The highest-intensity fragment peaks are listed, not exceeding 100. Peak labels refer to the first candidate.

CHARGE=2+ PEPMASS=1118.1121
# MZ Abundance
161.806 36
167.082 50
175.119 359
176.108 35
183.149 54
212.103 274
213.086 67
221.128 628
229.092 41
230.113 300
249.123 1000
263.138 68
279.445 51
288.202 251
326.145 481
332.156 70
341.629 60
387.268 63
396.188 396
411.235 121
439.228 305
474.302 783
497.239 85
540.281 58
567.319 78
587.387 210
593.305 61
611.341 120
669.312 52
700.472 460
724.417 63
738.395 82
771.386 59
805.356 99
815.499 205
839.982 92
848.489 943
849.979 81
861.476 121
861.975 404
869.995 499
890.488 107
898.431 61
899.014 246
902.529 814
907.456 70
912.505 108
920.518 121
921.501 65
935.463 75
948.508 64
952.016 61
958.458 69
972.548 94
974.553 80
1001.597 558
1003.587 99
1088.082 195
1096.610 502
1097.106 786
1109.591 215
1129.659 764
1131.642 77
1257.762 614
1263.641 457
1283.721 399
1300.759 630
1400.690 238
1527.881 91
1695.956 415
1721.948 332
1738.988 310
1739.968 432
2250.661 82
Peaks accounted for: 175.12 y(1), 288.20 y(2), 387.27 y(3), 474.30 y(4), 587.39 y(5), 700.47 y(6), 815.50 y(7), 902.53 y(8), 1001.60 y(9), 1129.66 y(10), 1300.76 y(11), 1527.88 y(13), 1738.99 y(15), 870.00 y(15)^2, 920.52 y(16)^2, 249.12 b(2), 396.19 b(3), 497.24 b(4), 935.46 b(8), 1283.72 y(11)-17, 1721.95 y(15)-17, 861.48 y(15)-17^2, 805.36 b(7)-17, 221.13 a(2), 1109.59 precursor-17^2, 212.10 PN internal, 229.09 NN internal, 326.15 PNN internal, 439.23 PNNI internal
Top candidate: TFFTPNNIK[Carbamyl]QVSDLISVLR - 99%
Modifications: carbamylation on K9
Precursor mass error: +1.7 ppm
Cleavages seen: 15 of 18
Taxon: Homo sapiens
Observed mass: 2234.210 Da
Order not fixed by the main ion series: T1-F2, P5-N6, N7-I8

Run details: Sample from Homo sapiens. Conditions of this sample: strain: LoVo. Fragmentation was carried out by HCD.